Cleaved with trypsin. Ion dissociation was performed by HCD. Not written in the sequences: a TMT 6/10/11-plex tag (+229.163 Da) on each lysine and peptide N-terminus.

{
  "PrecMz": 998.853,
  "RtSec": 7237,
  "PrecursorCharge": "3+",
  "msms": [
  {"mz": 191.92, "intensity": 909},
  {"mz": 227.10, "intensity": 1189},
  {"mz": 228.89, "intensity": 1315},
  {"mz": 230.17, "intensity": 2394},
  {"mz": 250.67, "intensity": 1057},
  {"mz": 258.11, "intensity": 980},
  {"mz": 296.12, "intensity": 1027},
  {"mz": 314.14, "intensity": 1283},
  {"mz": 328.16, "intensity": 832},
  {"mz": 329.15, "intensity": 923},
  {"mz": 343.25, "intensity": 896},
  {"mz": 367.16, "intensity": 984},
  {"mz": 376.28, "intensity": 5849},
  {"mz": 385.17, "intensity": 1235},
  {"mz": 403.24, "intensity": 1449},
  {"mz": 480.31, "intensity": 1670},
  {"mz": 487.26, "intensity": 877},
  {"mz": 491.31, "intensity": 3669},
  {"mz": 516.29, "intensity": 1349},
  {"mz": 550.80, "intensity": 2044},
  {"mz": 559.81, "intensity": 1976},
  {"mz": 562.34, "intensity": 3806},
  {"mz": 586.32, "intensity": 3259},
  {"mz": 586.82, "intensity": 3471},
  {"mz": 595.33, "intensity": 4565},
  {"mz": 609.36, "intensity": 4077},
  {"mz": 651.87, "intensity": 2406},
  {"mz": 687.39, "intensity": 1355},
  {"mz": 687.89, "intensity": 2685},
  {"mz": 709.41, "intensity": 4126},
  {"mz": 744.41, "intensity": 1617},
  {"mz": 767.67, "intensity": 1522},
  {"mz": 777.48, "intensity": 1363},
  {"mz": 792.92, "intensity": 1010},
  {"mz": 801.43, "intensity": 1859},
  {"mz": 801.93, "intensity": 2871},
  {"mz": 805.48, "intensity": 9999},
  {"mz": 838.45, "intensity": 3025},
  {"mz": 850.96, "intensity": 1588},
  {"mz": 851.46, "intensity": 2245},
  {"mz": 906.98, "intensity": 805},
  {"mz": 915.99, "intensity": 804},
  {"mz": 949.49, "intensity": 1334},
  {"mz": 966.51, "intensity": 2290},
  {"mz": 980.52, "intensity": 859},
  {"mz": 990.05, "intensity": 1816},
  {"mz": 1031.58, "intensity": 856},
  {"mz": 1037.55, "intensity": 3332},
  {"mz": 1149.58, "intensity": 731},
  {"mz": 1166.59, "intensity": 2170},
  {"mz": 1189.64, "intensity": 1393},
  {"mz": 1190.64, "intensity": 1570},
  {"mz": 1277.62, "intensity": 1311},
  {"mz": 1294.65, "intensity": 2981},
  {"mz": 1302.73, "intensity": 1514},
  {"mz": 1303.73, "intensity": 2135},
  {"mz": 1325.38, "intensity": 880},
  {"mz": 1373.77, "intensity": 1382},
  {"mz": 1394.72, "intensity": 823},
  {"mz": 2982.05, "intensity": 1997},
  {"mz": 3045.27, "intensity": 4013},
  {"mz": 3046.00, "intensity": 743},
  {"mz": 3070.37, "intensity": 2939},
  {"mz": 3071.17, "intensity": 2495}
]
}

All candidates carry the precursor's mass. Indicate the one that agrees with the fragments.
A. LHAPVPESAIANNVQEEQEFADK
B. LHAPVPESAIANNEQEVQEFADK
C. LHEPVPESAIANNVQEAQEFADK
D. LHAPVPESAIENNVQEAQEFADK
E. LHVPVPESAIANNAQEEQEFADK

Choice C (LHEPVPESAIANNVQEAQEFADK).

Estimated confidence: fairly high, 90%
Marked peaks: {"int(EP)": 227.10, "tag ion": 230.17, "int(QE)": 258.11, "int(PES-H2O)": 296.12, "int(PES)": 314.14, "int(NNV)": 328.16, "int(QEA)": 329.15, "b1": 343.25, "y1": 376.28, "int(PESA)": 385.17, "b5^2": 403.24, "b2": 480.31, "b7^2": 516.29, "b8-H2O^2": 550.80, "b8^2": 559.81, "y3": 562.34, "b9-H2O^2": 586.32, "b9-H2O^2+i": 586.82, "b9^2": 595.33, "b3": 609.36, "b10^2": 651.87, "b11^2": 687.39, "y4": 709.41, "b12^2": 744.41, "b13-NH3^2": 792.92, "b13^2": 801.43, "b13^2+i": 801.93, "b5": 805.48, "y5": 838.45, "b14^2": 850.96, "b14^2+i": 851.46, "y6-NH3": 949.49, "y6": 966.51, "b7": 1031.58, "y7": 1037.55, "y8": 1166.59, "b9": 1189.64, "b9+i": 1190.64, "y9-NH3": 1277.62, "y9": 1294.65, "b10": 1302.73, "b10+i": 1303.73, "b11": 1373.77}